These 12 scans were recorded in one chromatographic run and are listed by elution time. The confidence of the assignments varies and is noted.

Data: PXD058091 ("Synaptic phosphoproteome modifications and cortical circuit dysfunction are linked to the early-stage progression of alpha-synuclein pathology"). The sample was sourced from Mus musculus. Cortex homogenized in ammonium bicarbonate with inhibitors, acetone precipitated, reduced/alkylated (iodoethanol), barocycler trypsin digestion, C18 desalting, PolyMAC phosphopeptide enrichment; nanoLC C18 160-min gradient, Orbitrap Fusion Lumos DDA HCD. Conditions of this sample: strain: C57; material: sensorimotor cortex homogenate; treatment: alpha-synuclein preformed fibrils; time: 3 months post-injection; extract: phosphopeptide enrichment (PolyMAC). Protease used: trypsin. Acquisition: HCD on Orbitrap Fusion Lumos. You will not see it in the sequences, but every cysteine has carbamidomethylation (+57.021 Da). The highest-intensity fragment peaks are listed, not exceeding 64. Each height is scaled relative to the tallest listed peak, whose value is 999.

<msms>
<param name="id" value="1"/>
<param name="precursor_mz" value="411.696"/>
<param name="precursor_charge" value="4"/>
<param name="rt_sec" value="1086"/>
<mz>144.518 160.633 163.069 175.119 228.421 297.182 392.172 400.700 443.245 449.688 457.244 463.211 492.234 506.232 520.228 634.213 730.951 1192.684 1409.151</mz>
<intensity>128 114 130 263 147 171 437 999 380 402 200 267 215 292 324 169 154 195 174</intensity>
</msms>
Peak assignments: 175.119 [y1+], 392.172 [y3+], 400.700 [b8-H3PO4++], 449.688 [b8++], 457.244 [b9-H3PO4++], 463.211 [y4+], 506.232 [b9++], 520.228 [y5+]
Proposed peptides:
  RS(ph)HSVHGGLLGAGCR	45%
  RSHS(ph)VHGGLLGAGCR	40%
Localization is not certain.

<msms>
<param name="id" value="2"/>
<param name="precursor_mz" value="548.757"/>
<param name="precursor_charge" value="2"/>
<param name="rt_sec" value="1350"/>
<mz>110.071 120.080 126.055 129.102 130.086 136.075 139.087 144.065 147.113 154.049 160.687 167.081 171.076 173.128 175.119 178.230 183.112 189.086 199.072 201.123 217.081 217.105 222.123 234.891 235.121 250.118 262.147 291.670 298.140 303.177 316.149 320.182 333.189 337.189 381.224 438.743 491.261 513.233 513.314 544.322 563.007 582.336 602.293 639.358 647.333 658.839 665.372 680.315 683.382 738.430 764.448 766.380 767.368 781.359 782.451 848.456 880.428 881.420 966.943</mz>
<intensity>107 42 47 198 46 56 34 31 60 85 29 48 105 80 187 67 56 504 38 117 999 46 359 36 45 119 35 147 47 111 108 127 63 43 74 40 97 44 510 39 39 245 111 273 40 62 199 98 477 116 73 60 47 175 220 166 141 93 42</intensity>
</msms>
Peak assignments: 173.128 [internal VT-CO], 175.119 [y1+], 183.112 [internal VT-H2O], 189.086 [a2+], 199.072 [b2-H2O+], 201.123 [internal VT], 217.081 [b2+], 291.670 [y5-H3PO4++], 298.140 [b3-H2O+], 303.177 [y2+], 316.149 [b3+], 513.314 [y4+], 582.336 [y5-H3PO4+], 680.315 [y5+], 683.382 [y6-H3PO4+], 781.359 [y6+], 782.451 [y7-H3PO4+], 880.428 [y7+]
Proposed peptides:
  SEVTS(ph)PIQR	99%
Mods: phosphorylation on S5
Calculated mass: 1095.4962 Da
Share of listed intensity explained: 55%
Backbone bonds with an ion: 6 of 8

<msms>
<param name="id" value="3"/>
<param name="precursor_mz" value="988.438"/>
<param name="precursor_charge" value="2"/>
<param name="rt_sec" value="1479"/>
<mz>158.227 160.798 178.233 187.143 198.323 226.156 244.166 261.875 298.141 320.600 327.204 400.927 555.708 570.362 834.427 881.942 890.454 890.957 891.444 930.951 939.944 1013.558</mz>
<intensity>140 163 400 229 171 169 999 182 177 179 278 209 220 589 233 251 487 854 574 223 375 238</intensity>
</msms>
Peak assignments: 187.143 [a2+], 226.156 [y2-H2O+], 244.166 [y2+], 327.204 [internal KPT], 570.362 [y5+], 1013.558 [y9+]
Proposed peptides:
  LTLS(ph)DGES(ph)GEEKPTKPK	30%
  LT(ph)LSDGES(ph)GEEKPTKPK	15%
  LT(ph)LS(ph)DGESGEEKPTKPK	15%
Localization is not certain.

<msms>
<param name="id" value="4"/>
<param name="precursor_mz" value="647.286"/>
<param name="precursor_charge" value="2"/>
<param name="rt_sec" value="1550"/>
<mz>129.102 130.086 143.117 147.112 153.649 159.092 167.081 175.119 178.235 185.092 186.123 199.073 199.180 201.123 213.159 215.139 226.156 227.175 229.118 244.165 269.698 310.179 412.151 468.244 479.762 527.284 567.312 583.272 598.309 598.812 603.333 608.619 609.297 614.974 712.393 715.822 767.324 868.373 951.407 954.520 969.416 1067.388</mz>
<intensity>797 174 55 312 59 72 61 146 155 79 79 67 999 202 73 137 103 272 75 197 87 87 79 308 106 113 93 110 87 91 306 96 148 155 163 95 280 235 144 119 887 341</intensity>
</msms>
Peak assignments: 129.102 [y1-H2O+], 130.086 [y1-NH3+], 147.112 [y1+], 199.180 [a2+], 215.139 [internal IT], 227.175 [b2+], 310.179 [y2+], 468.244 [y4+], 583.272 [y5+], 767.324 [y7-H3PO4+], 868.373 [y8-H3PO4+], 969.416 [y9-H3PO4+], 1067.388 [y9+]
Proposed peptides:
  LITTDS(ph)DGTYK	85%
  LITT(ph)DSDGTYK	10%
Localization is not certain.
Mods: phosphorylation on S6
Calculated mass: 1292.5537 Da
Share of listed intensity explained: 60%
Backbone bonds with an ion: 5 of 10

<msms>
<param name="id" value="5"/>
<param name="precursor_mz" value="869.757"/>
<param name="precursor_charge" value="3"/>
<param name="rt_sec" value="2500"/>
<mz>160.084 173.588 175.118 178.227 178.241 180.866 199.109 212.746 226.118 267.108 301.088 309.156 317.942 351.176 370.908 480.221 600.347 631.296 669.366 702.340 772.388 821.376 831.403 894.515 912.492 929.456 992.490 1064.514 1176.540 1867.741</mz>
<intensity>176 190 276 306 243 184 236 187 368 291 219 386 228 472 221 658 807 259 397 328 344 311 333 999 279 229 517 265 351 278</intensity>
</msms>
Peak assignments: 175.118 [y1+], 226.118 [internal PGA], 267.108 [internal HE], 351.176 [b3+], 480.221 [b4+], 600.347 [y5+], 669.366 [y6-H3PO4+], 894.515 [y8-H3PO4+], 992.490 [y8+], 1064.514 [y21++], 1176.540 [b12+]
Proposed peptides:
  VNHEPEPASGASPGATIPKS(ph)PSQLR	90%
Mods: phosphorylation on S20
Calculated mass: 2606.2490 Da
Share of listed intensity explained: 52%
Backbone bonds with an ion: 6 of 24

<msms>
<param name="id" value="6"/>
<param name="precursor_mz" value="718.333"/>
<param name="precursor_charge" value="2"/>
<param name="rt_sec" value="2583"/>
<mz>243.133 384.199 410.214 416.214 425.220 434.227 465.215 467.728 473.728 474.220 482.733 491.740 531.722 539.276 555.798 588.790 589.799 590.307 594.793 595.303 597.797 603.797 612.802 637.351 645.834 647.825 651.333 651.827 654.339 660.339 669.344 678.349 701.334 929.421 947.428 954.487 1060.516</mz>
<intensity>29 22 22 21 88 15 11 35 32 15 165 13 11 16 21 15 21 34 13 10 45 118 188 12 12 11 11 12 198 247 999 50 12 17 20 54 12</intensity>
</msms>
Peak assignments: 243.133 [y2-H2O+], 384.199 [b4-H3PO4+], 425.220 [b8-H3PO4++], 482.733 [b9-H3PO4++], 531.722 [b9++], 539.276 [b10-H3PO4++], 555.798 [y9++], 590.307 [y10-H3PO4++], 603.797 [b11-H3PO4++], 637.351 [b6-H3PO4+], 669.344 [precursor-H3PO4++], 701.334 [y6+], 954.487 [y8+]
Proposed peptides:
  ASS(ph)RPRPDDLEI	85%
  AS(ph)SRPRPDDLEI	10%
Localization is not certain.
Mods: phosphorylation on S3
Calculated mass: 1434.6504 Da
Share of listed intensity explained: 60%
Backbone bonds with an ion: 4 of 11

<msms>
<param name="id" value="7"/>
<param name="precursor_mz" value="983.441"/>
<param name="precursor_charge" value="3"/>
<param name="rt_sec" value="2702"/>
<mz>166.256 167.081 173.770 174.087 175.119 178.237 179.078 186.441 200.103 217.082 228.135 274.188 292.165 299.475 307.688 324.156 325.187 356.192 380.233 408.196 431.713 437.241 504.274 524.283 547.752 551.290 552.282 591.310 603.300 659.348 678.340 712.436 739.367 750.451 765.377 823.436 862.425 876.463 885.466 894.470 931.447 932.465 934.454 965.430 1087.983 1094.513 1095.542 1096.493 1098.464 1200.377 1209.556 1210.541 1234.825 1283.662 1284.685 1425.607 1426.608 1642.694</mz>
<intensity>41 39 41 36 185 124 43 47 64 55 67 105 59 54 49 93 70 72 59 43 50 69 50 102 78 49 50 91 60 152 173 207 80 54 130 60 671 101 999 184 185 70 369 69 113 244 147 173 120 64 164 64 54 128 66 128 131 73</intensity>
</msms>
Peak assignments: 175.119 [y1+], 274.188 [y2+], 292.165 [b2+], 324.156 [internal PPE], 431.713 [y8++], 437.241 [internal PPEL], 504.274 [y4+], 547.752 [y10-H3PO4++], 591.310 [y5+], 659.348 [b6+], 678.340 [y6+], 739.367 [b7-NH3+], 765.377 [y7+], 862.425 [y8+], 931.447 [y9-H3PO4+], 1094.513 [y10-H3PO4+], 1096.493 [y20-H3PO4++], 1425.607 [y13-H3PO4+], 1426.608 [y13-H3PO4+ iso1]
Proposed peptides:
  YKAQPAPPELNSESEDYS(ph)PSSSETVR	90%
Mods: phosphorylation on S18
Calculated mass: 2947.2761 Da
Share of listed intensity explained: 40%
Backbone bonds with an ion: 9 of 25

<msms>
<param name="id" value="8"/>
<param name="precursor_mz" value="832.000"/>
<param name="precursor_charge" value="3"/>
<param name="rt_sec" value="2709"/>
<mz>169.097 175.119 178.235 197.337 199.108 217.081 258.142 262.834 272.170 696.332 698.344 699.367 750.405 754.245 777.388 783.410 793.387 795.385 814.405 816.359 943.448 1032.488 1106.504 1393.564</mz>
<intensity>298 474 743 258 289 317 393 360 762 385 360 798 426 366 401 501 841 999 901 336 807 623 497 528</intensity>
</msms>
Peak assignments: 175.119 [y1+], 217.081 [internal SE], 272.170 [y2+], 699.367 [y6+], 754.245 [b7-NH3+], 814.405 [y7+], 943.448 [y8+], 1106.504 [y9+], 1393.564 [y12+]
Proposed peptides:
  GRSSES(ph)SCGLDGDYEDAELNPR	25%
  GRSS(ph)ESSCGLDGDYEDAELNPR	20%
  GRSSESS(ph)CGLDGDYEDAELNPR	20%
  GRS(ph)SESSCGLDGDYEDAELNPR	20%
Localization is not certain.

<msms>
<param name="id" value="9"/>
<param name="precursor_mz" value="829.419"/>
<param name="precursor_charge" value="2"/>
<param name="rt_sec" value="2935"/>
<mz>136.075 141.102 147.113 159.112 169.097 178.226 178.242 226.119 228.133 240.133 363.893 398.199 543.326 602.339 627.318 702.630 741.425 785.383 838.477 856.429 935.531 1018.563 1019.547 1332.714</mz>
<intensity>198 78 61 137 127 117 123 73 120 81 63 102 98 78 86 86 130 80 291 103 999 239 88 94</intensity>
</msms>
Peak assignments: 228.133 [b2+], 543.326 [y5+], 741.425 [y7+], 838.477 [y8+], 935.531 [y9+], 1018.563 [y10-H3PO4+], 1332.714 [y14-H3PO4+]
Proposed peptides:
  VQGTGVT(ph)PPPTPLGTR	85%
Mods: phosphorylation on T7
Calculated mass: 1656.8236 Da
Share of listed intensity explained: 54%
Backbone bonds with an ion: 5 of 15

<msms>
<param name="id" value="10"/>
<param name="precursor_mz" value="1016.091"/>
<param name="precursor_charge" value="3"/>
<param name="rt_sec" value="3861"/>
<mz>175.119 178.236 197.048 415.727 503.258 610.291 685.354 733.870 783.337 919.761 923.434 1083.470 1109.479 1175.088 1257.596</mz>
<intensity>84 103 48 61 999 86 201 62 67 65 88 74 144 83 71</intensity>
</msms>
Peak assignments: 175.119 [y1+], 503.258 [y5+], 610.291 [b11-H3PO4++], 783.337 [b7-H3PO4+], 923.434 [y9+], 1083.470 [y20++], 1109.479 [y11+]
Proposed peptides:
  GS(ph)PVRHS(ph)PPELSQEEFGESFADPGSSR	55%

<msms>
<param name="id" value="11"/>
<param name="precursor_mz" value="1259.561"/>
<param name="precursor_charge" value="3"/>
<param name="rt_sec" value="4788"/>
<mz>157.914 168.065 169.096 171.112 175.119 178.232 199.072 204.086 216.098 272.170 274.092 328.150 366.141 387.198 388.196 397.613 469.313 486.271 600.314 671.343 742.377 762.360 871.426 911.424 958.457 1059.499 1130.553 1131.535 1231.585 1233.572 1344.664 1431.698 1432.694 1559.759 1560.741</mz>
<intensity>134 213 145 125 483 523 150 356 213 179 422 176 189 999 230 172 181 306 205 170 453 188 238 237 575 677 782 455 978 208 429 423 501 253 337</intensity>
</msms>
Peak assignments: 175.119 [y1+], 216.098 [internal SQ], 387.198 [y3+], 486.271 [y4+], 600.314 [y5+], 671.343 [y6+], 742.377 [y7+], 871.426 [y8+], 958.457 [y9+], 1059.499 [y10+], 1130.553 [y11+], 1231.585 [y12+], 1344.664 [y13+], 1431.698 [y14+], 1432.694 [y27++], 1559.759 [y15+], 1560.741 [y30-NH3++]
Proposed peptides:
  QEKS(ph)SDASSESVQTVSQMEVQSLTATSEAANVPDR	15%
  QEKSS(ph)DASSESVQTVSQMEVQSLTATSEAANVPDR	15%
  QEKSSDAS(ph)SESVQTVSQMEVQSLTATSEAANVPDR	15%
  QEKSSDASSES(ph)VQTVSQMEVQSLTATSEAANVPDR	10%
Localization is not certain.

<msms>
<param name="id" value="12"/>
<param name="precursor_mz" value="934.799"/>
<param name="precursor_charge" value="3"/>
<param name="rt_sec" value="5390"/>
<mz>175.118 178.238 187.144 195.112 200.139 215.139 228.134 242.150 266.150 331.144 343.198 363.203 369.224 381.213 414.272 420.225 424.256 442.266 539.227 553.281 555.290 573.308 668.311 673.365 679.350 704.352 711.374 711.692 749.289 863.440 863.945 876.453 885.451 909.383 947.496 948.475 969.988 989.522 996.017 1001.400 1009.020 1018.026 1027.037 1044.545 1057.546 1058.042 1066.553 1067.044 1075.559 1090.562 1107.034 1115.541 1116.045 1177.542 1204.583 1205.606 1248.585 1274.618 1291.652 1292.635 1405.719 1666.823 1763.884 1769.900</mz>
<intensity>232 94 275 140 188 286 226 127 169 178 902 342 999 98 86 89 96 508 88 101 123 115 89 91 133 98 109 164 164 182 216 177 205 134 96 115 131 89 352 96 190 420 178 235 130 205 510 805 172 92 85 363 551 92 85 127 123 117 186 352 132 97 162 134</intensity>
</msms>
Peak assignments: 175.118 [y1+], 187.144 [a2+], 195.112 [internal PP], 200.139 [internal QV-CO], 215.139 [b2+], 228.134 [internal QV], 242.150 [internal LQ], 266.150 [internal PPA], 343.198 [b3+], 363.203 [internal PPPA], 369.224 [y3+], 414.272 [a4+], 420.225 [internal PPAPG], 424.256 [b4-H2O+], 442.266 [b4+], 555.290 [b5-H2O+], 573.308 [b5+], 885.451 [y18-H3PO4++], 909.383 [y9+], 947.496 [b18++], 948.475 [y10-H3PO4+], 996.017 [b20-NH3++], 1018.026 [y21-H3PO4++], 1066.553 [y22-H3PO4++], 1107.034 [y22-NH3++], 1115.541 [y22++], 1116.045 [y22++ iso1], 1769.900 [y18-H3PO4+]
Proposed peptides:
  TLQVMPPPAPGPLLASWHGGTGTS(ph)PPR	60%
  TLQVMPPPAPGPLLASWHGGT(ph)GTSPPR	15%
  TLQVMPPPAPGPLLASWHGGTGT(ph)SPPR	10%
Localization is not certain.